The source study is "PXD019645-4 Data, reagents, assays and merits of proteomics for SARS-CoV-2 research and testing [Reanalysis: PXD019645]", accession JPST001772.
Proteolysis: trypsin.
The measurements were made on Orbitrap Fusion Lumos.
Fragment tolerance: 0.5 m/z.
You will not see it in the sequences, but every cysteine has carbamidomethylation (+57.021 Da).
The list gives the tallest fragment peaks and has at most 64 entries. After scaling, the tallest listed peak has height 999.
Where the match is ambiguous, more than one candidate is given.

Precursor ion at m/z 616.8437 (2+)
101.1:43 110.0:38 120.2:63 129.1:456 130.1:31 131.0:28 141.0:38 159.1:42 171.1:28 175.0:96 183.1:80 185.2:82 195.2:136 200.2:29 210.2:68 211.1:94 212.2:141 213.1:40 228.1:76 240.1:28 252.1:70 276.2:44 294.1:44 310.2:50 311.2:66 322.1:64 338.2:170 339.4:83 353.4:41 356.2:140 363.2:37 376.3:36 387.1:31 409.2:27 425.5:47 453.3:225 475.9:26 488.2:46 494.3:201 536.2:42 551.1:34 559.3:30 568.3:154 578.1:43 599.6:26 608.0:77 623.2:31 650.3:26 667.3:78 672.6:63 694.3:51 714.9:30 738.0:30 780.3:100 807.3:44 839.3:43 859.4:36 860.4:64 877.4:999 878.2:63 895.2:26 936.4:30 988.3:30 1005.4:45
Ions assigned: y7+ (877.4); b4+ or y3+ (453.3); y8-H2O++ (494.3); b3-H2O+ (338.2); y4+ (568.3); b3+ (356.2); y6+ (780.3); y1+ (175.0); b2-NH3+ (211.1); y5+ (667.3); b2+ (228.1); b2-H2O+ (210.2); y2+ (322.1); y7-NH3+ (860.4); y7+ isotope (878.2); immonium F (120.2); y8+ (1005.4); a1+ (101.1); y7-H2O+ (859.4); a2+ (200.2); y5-NH3+ (650.3)
Match: KVQPLVDMFR
Probability correct: 99%
PTMs: none
Chemical formula: C56H93N15O14S
Bonds covered: 7 of 9
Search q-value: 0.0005
Order not shown by the fragments: K1-V2, D7-M8